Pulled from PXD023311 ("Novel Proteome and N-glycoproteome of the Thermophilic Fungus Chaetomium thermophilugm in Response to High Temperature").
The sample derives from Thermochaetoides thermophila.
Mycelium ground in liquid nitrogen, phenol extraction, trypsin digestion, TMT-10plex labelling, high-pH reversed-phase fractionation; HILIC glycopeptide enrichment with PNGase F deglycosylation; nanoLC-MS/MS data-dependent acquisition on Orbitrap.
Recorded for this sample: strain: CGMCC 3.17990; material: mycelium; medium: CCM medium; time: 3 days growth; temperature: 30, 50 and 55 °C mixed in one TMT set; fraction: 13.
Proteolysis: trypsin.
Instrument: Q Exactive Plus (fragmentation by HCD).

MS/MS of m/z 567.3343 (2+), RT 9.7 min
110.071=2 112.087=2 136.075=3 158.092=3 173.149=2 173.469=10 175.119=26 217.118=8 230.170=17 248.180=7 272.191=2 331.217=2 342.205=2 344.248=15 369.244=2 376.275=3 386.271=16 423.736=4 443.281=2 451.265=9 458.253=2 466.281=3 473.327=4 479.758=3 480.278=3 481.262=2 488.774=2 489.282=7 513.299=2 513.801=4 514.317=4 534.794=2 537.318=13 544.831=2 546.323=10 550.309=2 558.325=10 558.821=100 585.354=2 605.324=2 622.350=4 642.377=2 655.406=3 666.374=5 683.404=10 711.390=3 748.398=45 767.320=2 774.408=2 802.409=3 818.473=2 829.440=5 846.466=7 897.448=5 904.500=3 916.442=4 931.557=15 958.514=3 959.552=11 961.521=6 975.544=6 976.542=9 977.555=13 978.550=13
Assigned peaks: 175.119 y1 | 451.265 y3 | 748.398 y6 | 386.271 b1 | 683.404 b4 | 342.205 b4^2 | 846.466 b5 | 423.736 b5^2 | 959.552 b6 | 480.278 b6^2 | 158.092 y1-NH3 | 666.374 b4-NH3 | 829.440 b5-NH3 | 655.406 a4 | 818.473 a5 | 931.557 a6 | 558.325 p-H2O^2 | 558.821 p-NH3^2 | 112.087 Imm-R-NH3 | 136.075 Imm-Y | 230.170 tag ion
Suggested sequence: (+229.16)-RPAEYIR - 40%